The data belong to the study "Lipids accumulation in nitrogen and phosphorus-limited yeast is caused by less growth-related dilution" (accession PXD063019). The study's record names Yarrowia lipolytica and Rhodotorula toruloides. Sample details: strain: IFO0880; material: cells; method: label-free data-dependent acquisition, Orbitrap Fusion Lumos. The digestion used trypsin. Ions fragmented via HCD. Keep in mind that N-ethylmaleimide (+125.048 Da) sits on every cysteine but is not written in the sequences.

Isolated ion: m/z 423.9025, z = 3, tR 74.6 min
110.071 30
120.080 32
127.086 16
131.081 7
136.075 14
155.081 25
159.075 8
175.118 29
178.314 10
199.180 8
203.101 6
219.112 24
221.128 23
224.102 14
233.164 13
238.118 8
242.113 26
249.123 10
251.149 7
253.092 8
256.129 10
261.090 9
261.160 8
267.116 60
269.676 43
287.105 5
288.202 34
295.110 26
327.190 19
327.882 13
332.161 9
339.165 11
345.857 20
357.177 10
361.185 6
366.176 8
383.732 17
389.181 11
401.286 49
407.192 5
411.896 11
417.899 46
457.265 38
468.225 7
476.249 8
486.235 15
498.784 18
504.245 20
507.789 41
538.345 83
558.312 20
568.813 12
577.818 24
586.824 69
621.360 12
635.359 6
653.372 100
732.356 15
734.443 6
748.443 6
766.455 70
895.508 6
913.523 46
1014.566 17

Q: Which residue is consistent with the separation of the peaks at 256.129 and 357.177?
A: Peak-to-peak difference 101.048; matches threonine (T), residue mass 101.048.

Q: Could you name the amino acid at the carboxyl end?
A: Arginine, written R.

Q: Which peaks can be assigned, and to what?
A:
y1 +R: 175.118
y2 +L: 288.202
y3 +L: 401.286
y4 +H: 538.345
y4²⁺: 269.676
y5 +D: 653.372
y5²⁺: 327.190
y6 +I: 766.455
y6²⁺: 383.732
y7 +F: 913.523
y7²⁺: 457.265
y8 +T: 1014.566
y8²⁺: 507.789
y9²⁺ +T: 558.312
y10²⁺ +G: 586.824
b2 +PG: 155.081
b3 +T: 256.129
b4 +T: 357.177
b5 +F: 504.245
b7 +ID: 732.356
y4-NH3²⁺: 261.160
y5-H2O: 635.359
y6-H2O: 748.443
y7-H2O: 895.508
y8-H2O²⁺: 498.784
y10-H2O²⁺: 577.818
b3-H2O: 238.118
b4-H2O: 339.165
b5-H2O: 486.235
a2: 127.086
a5: 476.249
prec-H2O³⁺: 417.899
internal GT-CO: 131.081
internal GT: 159.075
internal TT: 203.101
internal TF-CO: 221.128
internal TF: 249.123
internal HL: 251.149
internal DH: 253.092
internal IDH: 366.176
internal GTTF: 407.192
Imm-H: 110.071
Imm-F: 120.080

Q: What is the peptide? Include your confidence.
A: PGTTFIDHLLR (high); or PGTTFIDHILR (very low)

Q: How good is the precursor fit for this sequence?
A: Error in ppm: -1.6 (calculated m/z 423.9032).

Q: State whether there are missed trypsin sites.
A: No, none.

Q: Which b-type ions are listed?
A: b2, b3, b4, b5 and b7.